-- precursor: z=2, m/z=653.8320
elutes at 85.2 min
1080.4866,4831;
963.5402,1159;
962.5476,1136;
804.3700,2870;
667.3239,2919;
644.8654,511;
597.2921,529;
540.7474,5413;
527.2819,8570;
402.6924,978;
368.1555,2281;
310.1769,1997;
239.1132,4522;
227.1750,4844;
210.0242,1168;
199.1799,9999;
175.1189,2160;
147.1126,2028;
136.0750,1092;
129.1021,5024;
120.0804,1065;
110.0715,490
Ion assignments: 147.11 is y1, 310.18 is y2, 667.32 is y5, 804.37 is y6, 402.69 is y6++, 1080.49 is y8, 540.75 is y8++, 597.29 is y9++, 227.18 is b2, 129.10 is y1-H2O, 199.18 is a2, 110.07 is imm. H, 120.08 is imm. F, 136.08 is imm. Y
Assignment: LIFEHGYHYK, probability 0.99
Molecular formula: C64H87N15O15
Calculated mass: 1305.6506 Da
Precursor mass error: -0.9 ppm
Source protein: Helicase HerA central domain-containing protein (PP_4448, Q88EL4)
Taxon: Pseudomonas putida
Order not fixed by the main ion series: F3-E4, G6-H8

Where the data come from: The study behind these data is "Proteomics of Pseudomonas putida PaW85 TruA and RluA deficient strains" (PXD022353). Sample organism: Pseudomonas putida KT2440. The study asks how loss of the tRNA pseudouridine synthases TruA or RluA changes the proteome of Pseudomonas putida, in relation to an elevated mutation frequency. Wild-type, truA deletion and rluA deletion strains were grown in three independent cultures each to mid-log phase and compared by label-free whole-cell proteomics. Protease: trypsin. The instrument was LTQ Orbitrap XL.